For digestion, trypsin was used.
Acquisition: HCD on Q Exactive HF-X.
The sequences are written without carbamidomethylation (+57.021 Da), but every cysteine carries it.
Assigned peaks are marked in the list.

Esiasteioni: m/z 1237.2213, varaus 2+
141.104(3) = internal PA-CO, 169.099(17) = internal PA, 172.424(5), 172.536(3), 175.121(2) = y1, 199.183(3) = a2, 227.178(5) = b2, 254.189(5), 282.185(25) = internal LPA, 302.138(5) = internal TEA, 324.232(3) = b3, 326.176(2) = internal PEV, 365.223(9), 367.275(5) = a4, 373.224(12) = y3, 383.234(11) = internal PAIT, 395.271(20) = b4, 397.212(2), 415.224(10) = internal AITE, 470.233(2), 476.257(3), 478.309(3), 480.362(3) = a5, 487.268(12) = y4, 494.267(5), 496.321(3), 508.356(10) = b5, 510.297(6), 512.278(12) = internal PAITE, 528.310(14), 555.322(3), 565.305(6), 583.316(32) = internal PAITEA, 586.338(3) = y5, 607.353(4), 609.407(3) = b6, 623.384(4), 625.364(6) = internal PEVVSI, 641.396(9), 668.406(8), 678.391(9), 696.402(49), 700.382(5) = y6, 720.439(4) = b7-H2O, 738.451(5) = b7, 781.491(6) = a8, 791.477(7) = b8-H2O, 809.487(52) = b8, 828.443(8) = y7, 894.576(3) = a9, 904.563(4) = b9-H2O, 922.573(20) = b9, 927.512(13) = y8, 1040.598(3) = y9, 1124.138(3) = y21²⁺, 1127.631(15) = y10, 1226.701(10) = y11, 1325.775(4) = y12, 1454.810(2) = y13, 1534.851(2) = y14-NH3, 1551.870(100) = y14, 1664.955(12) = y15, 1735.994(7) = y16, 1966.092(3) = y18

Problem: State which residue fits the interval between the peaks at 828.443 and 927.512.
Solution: A gap of 99.069 fits valine (V), residue mass 99.068.

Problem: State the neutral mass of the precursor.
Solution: First m/z − 1.00728, then × 2: 2472.428 Da.

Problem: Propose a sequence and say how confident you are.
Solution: ILPAITEALPEVVSIVQNVNPTR
Posterior probability: 99%
Could also be: none close